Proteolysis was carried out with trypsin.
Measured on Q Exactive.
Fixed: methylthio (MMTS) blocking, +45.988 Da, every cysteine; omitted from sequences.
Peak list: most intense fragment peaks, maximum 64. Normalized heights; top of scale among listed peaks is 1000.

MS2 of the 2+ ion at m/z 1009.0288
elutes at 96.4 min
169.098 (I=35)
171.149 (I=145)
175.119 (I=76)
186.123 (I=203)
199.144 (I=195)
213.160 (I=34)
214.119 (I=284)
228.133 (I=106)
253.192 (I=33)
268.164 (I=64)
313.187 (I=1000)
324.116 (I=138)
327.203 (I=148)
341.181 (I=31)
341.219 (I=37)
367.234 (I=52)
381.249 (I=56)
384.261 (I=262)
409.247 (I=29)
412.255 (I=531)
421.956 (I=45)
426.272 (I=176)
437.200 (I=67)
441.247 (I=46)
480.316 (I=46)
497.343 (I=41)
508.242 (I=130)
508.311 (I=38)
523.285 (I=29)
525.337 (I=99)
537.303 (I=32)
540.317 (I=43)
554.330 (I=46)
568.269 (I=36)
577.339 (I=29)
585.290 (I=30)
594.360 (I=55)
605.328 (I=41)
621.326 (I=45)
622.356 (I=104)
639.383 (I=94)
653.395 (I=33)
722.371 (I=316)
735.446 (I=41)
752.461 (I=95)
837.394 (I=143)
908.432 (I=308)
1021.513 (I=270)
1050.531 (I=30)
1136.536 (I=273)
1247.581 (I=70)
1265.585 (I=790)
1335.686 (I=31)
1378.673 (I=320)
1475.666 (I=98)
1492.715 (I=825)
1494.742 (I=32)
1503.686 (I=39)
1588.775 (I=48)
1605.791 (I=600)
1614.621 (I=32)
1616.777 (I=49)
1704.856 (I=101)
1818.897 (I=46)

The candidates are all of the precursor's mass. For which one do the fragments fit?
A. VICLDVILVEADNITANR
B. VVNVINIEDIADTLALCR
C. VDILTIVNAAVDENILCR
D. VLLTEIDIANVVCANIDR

B
Matched b and y ions: 2 for A, 22 for B, 3 for C and 2 for D.

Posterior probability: 0.99
Fragment annotation: 175.12: y(1)+, 324.12: y(2)+, 437.20: y(3)+, 508.24: y(4)+, 621.33: y(5)+, 722.37: y(6)+, 837.39: y(7)+, 908.43: y(8)+, 1021.51: y(9)+, 1136.54: y(10)+, 1265.59: y(11)+, 1378.67: y(12)+, 1492.72: y(13)+, 1605.79: y(14)+, 1704.86: y(15)+, 1818.90: y(16)+, 199.14: b(2)+, 313.19: b(3)+, 412.26: b(4)+, 525.34: b(5)+, 639.38: b(6)+, 752.46: b(7)+, 1247.58: y(11)-H2O+, 1475.67: y(13)-NH3+, 1588.78: y(14)-NH3+, 508.31: b(5)-NH3+, 622.36: b(6)-NH3+, 735.45: b(7)-NH3+, 171.15: a(2)+, 384.26: a(4)+, 497.34: a(5)+, 186.12: internal-VN-CO, 213.16: internal-VI, 214.12: internal-VN, 228.13: internal-IN, 327.20: internal-NVI, 341.22: internal-INI, 426.27: internal-VNVI, 441.25: internal-NVIN